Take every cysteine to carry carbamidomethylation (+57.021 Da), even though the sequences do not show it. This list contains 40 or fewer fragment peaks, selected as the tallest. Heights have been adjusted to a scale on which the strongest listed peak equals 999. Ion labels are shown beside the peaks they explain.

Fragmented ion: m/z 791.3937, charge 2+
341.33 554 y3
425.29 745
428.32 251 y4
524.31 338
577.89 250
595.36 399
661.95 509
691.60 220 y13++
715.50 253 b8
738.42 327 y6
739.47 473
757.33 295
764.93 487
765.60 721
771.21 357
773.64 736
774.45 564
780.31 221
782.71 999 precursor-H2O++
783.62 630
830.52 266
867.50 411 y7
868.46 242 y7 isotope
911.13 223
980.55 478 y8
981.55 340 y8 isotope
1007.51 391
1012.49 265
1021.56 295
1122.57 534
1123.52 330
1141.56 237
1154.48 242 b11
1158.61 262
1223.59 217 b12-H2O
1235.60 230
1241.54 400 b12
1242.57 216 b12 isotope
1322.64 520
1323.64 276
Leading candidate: EASGGSLLEFYSPPK
Posterior probability: 0.90
Matched intensity: 33%
Residues whose order the peaks leave open: E1-A2, S3-L7, F10-Y11, P13-K15

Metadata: Origin (species): Magallana gigas. Recorded for this sample: material: gill mitochondria; extract: phosphoprotein-enriched mitochondrial proteins. Peptides were generated by digestion with trypsin. Peptides were fragmented with CID. The fragment scans are low resolution (about ±0.5 m/z).